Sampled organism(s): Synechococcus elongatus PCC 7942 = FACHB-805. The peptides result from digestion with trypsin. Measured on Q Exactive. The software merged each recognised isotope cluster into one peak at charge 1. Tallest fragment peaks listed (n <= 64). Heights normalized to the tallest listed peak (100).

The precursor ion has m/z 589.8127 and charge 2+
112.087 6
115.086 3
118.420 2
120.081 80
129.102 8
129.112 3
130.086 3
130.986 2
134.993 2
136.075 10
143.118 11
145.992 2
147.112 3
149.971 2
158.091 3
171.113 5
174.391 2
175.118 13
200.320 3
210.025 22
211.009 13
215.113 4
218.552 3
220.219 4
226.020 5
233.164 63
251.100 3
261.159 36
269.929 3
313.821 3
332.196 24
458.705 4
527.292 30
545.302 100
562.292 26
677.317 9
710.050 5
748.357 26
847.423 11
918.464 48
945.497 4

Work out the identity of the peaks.
y1 +R 175.118, y6 562.292, y7 +D 677.317, y8 +A 748.357, y9 +V 847.423, y10 +A 918.464, b2 +FI 261.159, b3 +A 332.196, y1-17 158.091, a2 233.164, internal-AV-28 143.118, internal-AV 171.113, Imm-R-17 112.087, Imm-F 120.081, Imm-R 129.112

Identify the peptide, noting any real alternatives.
FIAVADTGTGAR [very high, 99%]

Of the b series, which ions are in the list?
b2 and b3.

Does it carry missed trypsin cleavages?
The peptide contains none.

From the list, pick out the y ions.
y1, y6, y7, y8, y9 and y10.

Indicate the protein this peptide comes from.
acid phosphatase (Synpcc7942_0787, Q31Q50), residues 46 to 57.